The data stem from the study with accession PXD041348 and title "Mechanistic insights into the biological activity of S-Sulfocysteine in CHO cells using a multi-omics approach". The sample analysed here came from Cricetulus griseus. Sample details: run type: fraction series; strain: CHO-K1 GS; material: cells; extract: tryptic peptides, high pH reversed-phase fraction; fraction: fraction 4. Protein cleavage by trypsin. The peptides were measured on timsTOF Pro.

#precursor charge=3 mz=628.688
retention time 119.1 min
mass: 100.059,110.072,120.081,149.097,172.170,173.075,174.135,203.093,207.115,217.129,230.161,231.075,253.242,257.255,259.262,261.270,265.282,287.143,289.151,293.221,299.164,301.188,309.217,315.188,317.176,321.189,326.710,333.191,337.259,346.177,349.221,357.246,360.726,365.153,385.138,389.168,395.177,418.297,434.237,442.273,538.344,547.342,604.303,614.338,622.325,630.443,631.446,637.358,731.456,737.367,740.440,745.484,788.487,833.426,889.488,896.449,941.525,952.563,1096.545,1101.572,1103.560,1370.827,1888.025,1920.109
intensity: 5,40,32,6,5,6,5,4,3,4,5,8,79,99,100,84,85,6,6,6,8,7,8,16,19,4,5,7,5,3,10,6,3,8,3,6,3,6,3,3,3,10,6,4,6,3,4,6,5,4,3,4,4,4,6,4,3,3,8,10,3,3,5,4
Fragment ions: {"346.18": "y3 +GNR", "896.45": "y8", "1096.55": "y10 +TV", "418.30": "b1 +[+304.2071]-L", "547.34": "b2 +E", "731.46": "b4 +IA", "788.49": "b5 +G", "604.30": "y12-NH3²⁺", "110.07": "imm H"}
Assignment: [+304.2071]-LEIAGTVVGHWAGNR (fairly confident)
Formula: C78[13C]7H135N23[15N]2O23; Theoretical neutral mass: 1883.0338 Da; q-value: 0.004; Protein: Constitutive coactivator of PPAR-gamma-like protein 1 isoform X4 (Fam120a, A0A9J7FT24); Protein's organism: Cricetulus griseus; Residues whose order the peaks leave open: I3-A4, T6-V7, V8-A12, G13-R15